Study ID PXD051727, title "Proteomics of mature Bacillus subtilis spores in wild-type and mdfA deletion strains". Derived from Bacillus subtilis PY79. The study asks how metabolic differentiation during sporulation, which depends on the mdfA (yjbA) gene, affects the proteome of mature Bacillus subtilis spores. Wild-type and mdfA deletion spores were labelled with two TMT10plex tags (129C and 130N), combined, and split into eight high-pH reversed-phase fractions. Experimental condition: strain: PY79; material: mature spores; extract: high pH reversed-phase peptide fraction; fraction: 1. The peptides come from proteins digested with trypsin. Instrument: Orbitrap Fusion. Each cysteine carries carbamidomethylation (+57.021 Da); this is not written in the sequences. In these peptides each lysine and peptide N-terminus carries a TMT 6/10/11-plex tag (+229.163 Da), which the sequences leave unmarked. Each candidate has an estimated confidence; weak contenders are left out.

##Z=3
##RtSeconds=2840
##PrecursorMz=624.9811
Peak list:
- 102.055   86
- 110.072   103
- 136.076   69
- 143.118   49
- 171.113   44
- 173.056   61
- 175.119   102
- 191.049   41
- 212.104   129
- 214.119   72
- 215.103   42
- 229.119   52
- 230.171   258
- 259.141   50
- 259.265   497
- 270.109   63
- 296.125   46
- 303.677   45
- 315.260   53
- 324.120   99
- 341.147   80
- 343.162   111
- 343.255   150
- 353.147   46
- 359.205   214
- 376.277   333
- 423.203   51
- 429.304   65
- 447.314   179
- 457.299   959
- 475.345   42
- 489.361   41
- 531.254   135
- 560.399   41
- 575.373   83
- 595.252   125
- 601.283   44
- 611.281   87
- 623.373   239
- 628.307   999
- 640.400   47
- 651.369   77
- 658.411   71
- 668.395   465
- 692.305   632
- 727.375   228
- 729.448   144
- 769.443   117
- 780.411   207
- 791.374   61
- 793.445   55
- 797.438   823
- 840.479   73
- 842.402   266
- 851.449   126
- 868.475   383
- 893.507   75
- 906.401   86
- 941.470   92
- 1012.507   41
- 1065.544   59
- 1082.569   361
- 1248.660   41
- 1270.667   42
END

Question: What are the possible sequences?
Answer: LNPNEAVDVPGDM(ox)TR
Est. probability: 99%

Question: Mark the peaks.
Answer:
175.119 → y1
423.203 → y3
212.104 → y3++
595.252 → y5
692.305 → y6
791.374 → y7
906.401 → y8
343.255 → b1
457.299 → b2
668.395 → b4
797.438 → b5
868.475 → b6
1082.569 → b8
259.141 → y2-NH3
359.205 → y3-CH4SO
531.254 → y5-CH4SO
628.307 → y6-CH4SO
727.375 → y7-CH4SO
842.402 → y8-CH4SO
941.470 → y9-CH4SO
1012.507 → y10-CH4SO
651.369 → b4-NH3
780.411 → b5-NH3
851.449 → b6-NH3
1065.544 → b8-NH3
315.260 → a1
429.304 → a2
640.400 → a4
769.443 → a5
840.479 → a6
143.118 → int(AV-CO)
171.113 → int(AV)
173.056 → int(GD)
215.103 → int(VD)
270.109 → int(PGD)
341.147 → int(PNE)
102.055 → imm E
230.171 → whole tag

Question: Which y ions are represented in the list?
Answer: y1, y3, y5, y6, y7 and y8.

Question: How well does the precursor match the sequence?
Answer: The calculated value is m/z 624.9823, and the resulting error is -1.9 ppm.

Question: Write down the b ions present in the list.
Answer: b1, b2, b4, b5, b6 and b8.